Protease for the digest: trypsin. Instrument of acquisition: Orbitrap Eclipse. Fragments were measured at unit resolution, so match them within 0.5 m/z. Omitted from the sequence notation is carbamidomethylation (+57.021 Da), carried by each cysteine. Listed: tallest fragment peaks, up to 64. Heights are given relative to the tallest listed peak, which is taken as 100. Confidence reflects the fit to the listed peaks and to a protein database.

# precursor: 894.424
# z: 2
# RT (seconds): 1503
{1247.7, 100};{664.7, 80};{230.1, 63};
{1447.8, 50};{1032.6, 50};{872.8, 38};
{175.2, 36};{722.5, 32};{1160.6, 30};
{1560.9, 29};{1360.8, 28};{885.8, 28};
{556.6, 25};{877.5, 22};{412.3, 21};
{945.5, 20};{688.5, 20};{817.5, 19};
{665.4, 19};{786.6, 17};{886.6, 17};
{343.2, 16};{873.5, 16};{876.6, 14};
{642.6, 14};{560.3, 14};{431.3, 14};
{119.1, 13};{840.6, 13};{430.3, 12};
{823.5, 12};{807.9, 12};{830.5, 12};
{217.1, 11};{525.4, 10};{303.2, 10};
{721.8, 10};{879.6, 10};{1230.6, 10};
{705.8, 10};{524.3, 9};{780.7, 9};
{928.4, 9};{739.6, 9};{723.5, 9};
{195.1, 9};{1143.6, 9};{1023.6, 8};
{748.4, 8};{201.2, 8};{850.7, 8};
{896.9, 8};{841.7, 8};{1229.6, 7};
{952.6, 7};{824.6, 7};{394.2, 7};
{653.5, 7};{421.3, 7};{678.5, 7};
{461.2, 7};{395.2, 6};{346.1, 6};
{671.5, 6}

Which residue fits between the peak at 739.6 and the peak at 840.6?
Measured gap 101.0 versus residue mass 101.0: a match to threonine (T).

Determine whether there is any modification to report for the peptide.
No, none to report.

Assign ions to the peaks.
y(1) = 175.2, y(5) = 642.6, y(6) = 739.6, y(7) = 840.6, y(10) 2+ = 556.6, y(12) 2+ = 664.7, y(14) 2+ = 786.6, b(2) = 217.1, b(3) = 346.1, b(4) = 461.2, b(7) = 748.4, b(12) = 1247.7, y(4)-NH3 = 524.3, y(7)-NH3 = 823.5, y(8)-NH3 = 952.6, y(9)-NH3 = 1023.6, b(12)-H2O = 1229.6, p-H2O 2+ = 885.8, y(7)-NH3 isotope = 824.6, y(7) isotope = 841.7

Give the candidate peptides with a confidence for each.
SEEDSEAAETPTPLRR (confidence 0.99)

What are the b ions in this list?
b2, b3, b4, b7 and b12.

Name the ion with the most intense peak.
The signal at m/z 1247.7 is annotated b(12): the first 12 residues (SEEDSEAAETPT), charge 1+.